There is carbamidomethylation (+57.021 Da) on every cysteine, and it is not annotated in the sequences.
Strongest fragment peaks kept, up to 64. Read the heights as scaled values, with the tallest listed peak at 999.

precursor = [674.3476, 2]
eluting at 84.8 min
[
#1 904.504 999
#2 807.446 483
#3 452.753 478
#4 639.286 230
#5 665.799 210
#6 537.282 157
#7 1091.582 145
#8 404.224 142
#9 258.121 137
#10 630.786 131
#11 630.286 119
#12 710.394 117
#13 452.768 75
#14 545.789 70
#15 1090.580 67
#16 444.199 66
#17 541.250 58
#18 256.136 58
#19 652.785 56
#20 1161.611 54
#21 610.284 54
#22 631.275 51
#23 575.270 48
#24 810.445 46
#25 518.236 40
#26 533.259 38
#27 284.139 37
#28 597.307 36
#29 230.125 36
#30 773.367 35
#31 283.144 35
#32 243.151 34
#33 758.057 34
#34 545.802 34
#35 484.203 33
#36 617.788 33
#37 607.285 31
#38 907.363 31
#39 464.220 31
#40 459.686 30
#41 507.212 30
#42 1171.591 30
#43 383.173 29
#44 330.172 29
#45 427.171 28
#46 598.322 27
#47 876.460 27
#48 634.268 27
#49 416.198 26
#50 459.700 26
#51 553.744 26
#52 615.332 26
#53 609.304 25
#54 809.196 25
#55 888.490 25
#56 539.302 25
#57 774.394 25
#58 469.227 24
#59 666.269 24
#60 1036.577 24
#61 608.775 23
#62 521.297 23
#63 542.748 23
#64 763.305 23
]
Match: WAWPPIFFGAR (0.99)
PTMs: none
Formula: C70H90N16O12
Monoisotopic mass: 1346.6924 Da
Intensity explained: 57%
Cleavages seen: 6 of 10
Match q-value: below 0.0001
Observed mass: 1346.681 Da
Peptide ends: one end was not made by the enzyme
Residues the ladder does not order: F7-R11
Fragment matches: {"230.125": "a2", "258.121": "b2", "284.139": "int. WP", "404.224": "y7++", "416.198": "a3", "444.199": "b3", "452.753": "y8++", "537.282": "y9-NH3++", "541.250": "b4", "545.789": "y9++", "597.307": "y5", "710.394": "y6", "807.446": "y7", "904.504": "y8", "1090.580": "y9", "1161.611": "y10"}

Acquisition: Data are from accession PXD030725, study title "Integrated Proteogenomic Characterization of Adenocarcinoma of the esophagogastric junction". The material is from Homo sapiens. Sample details: material: esophagogastric junction tissue. enzyme=trypsin. Tandem mass spectra were obtained on autoflex.